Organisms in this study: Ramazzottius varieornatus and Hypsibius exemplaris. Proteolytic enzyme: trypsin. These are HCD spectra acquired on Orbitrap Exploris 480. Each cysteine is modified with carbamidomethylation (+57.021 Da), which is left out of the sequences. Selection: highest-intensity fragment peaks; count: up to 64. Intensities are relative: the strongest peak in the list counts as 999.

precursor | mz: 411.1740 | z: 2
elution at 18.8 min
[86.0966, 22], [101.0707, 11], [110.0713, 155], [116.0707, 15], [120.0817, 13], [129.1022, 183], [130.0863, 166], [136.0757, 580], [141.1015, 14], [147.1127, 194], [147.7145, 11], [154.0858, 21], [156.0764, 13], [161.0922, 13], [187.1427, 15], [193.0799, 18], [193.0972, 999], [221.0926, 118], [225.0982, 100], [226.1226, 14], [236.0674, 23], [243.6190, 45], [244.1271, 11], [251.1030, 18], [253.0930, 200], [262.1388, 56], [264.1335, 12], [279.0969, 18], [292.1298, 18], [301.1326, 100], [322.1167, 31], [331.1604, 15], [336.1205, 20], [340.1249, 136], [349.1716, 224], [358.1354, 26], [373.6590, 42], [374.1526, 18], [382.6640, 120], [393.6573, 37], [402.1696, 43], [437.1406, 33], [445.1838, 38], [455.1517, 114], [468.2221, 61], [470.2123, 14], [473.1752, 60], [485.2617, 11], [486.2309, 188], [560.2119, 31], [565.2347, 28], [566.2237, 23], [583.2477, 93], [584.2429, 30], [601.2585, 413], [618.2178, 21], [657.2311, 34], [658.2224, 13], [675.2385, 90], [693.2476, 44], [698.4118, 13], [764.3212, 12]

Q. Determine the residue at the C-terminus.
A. K, that is, lysine.

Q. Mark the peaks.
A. y1 = 147.1127, y2 = 262.1388, y3 = 349.1716, y4 = 486.2309, y4 2+ = 243.6190, y5 = 601.2585, y5 2+ = 301.1326, y6 = 764.3212, y6 2+ = 382.6640, b2 = 221.0926, b3 = 336.1205, b4 = 473.1752, b5 = 560.2119, b6 = 675.2385, y1-H2O = 129.1022, y1-NH3 = 130.0863, y2-H2O = 244.1271, y3-H2O = 331.1604, y4-H2O = 468.2221, y5-H2O = 583.2477, y5-H2O 2+ = 292.1298, y6-H2O 2+ = 373.6590, y6-NH3 2+ = 374.1526, b6-H2O = 657.2311, a2 = 193.0972, a4 = 445.1838, precursor-H2O 2+ = 402.1696, internal HS = 225.0982, internal YD-CO = 251.1030, internal DH = 253.0930, internal YD = 279.0969, internal DHS-H2O = 322.1167, internal DHS = 340.1249, internal DHSD = 455.1517, Imm-H = 110.0713, Imm-Y = 136.0757

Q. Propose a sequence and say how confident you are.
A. GYDHSDK
Estimated confidence: confident